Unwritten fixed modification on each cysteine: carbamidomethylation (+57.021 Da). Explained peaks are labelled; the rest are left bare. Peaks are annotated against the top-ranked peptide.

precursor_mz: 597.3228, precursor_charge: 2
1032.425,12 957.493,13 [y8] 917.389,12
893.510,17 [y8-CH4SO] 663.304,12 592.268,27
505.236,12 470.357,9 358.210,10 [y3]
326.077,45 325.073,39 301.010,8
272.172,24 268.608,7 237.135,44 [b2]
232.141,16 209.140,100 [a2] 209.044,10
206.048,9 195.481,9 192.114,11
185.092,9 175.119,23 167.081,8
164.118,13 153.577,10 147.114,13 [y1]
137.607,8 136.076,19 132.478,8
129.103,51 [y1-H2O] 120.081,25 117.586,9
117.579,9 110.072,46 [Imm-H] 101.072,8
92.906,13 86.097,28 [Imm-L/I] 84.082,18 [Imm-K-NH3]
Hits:
1. HVPLM[Oxidation]ELNPK [0.90]
Formula: C53H88N14O15S
Theoretical neutral mass: 1192.6274 Da
Explained intensity: 44%
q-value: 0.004
Protein's organism: Nitrospira moscoviensis
Measured neutral mass: 1192.631 Da

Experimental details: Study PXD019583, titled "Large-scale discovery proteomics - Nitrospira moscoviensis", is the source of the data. The origin of the sample is Nitrospira moscoviensis. The sample was digested using trypsin. Measured on Q Exactive.